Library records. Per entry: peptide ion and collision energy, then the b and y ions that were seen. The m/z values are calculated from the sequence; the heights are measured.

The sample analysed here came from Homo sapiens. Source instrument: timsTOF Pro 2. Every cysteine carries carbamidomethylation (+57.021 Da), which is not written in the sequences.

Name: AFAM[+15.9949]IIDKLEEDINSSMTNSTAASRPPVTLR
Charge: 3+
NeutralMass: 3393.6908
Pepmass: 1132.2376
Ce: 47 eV
x: [437.185, 628.359, 663.353, 682.425, 753.381, 778.380, 1019.559, 1188.577, 1309.166]
y: [53.4, 100.0, 58.2, 59.6, 52.7, 60.9, 24.7, 44.5, 6.8]
ion: ["b4", "y12++", "b6", "y6", "b13++", "b7", "b9", "y22++", "y24++"]

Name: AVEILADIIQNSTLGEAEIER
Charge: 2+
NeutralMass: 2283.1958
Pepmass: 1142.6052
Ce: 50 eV
x: [300.155, 413.239, 417.246, 526.324, 546.288, 597.361, 617.325, 712.388, 746.368, 803.389, 825.472, 916.473, 938.556, 1017.521, 1066.614, 1104.553, 1180.657, 1218.596, 1267.689, 1346.655, 1459.739, 1481.821, 1687.850]
y: [56.2, 22.2, 62.1, 47.7, 58.8, 92.8, 72.6, 39.2, 25.5, 100.0, 77.1, 21.6, 87.6, 37.3, 42.5, 67.3, 6.5, 33.3, 14.4, 26.8, 38.6, 20.9, 5.9]
ion: ["b3", "b4", "y3", "b5", "y4", "b6", "y5", "b7", "y6", "y7", "b8", "y8", "b9", "y9", "b10", "y10", "b11", "y11", "b12", "y12", "y13", "b14", "y15"]

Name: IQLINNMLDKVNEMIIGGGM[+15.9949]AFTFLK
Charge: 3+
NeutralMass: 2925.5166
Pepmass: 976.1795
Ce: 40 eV
x: [355.234, 407.265, 468.318, 508.313, 579.305, 582.361, 655.381, 698.884, 701.367, 726.419, 763.406, 827.444, 828.926, 873.454, 885.468, 930.475, 940.528, 942.010, 970.521, 987.497, 1044.518, 1050.547, 1055.555, 1101.060, 1136.578, 1157.602, 1173.089, 1210.113, 1230.110, 1260.637, 1270.686, 1282.719, 1286.652, 1334.171, 1343.194, 1390.713, 1525.804]
y: [60.8, 27.1, 3.8, 18.8, 38.7, 35.0, 29.6, 28.3, 35.8, 25.0, 100.0, 31.7, 56.2, 32.9, 62.1, 22.5, 18.8, 34.2, 56.2, 96.2, 95.4, 27.1, 24.2, 27.9, 43.3, 55.8, 28.8, 62.1, 25.0, 32.1, 16.2, 8.8, 7.5, 23.8, 50.4, 26.7, 4.2]
ion: ["b3", "y3", "b4", "y4", "y11++", "b5", "y5", "b12++", "y13++", "y6", "b13++", "b7", "b14++", "y7", "b15++", "y8", "b8", "b16++", "b17++", "y9", "y10", "y19++", "b9", "b20++", "b21++", "y11", "y21++", "b22++", "y22++", "b23++", "y12", "b11", "y23++", "b24++", "y24++", "b25++", "b13"]